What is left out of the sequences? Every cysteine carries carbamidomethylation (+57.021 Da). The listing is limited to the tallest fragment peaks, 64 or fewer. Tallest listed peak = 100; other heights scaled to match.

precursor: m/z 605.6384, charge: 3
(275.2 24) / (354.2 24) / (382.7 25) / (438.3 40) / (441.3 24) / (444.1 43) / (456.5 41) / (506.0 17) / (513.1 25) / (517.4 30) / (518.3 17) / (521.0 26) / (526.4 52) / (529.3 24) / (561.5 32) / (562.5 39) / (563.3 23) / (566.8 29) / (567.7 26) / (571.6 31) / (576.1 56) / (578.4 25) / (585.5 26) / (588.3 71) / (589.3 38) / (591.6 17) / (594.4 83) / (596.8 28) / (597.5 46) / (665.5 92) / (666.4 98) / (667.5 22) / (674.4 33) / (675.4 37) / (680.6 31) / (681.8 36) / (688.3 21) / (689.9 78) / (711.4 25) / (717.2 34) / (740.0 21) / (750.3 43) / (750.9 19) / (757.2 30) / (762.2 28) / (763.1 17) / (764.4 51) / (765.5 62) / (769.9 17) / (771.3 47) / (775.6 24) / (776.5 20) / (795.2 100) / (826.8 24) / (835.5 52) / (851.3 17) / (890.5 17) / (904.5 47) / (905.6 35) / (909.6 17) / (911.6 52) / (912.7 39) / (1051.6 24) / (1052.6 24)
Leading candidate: KDMDALTEFVNIYGAK [near certain, 99%]
Monoisotopic mass: 1813.8920 Da
Precursor mass error: +0.7 ppm
Share of listed intensity explained: 31%
Cleavages seen: 7 of 15
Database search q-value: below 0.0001
Source protein: Aspartate--tRNA ligase (aspS, A6QHH2)
Neutral mass: 1813.893 Da
Order taken from the database: K1-L6, N11-I12, G14-K16
Ions assigned: 275.2 [y3+], 438.3 [y4+], 665.5 [y6+], 764.4 [y7+], 911.6 [y8+], 456.5 [y8++], 521.0 [y9++], 571.6 [y10++], 674.4 [b6+], 775.6 [b7+], 904.5 [b8+], 1051.6 [b9+], 526.4 [b9++], 576.1 [b10++], 771.3 [b13++], 566.8 [b10-H2O++], 912.7 [y8+ isotope]

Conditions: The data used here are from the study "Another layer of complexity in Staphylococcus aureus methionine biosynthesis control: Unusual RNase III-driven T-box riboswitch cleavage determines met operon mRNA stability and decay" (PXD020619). Sampled organism(s): Staphylococcus aureus subsp. aureus str. Newman. The digestion used trypsin. Peptide fragmentation: CID. Fragment masses are of low resolution, good to about 0.5 m/z.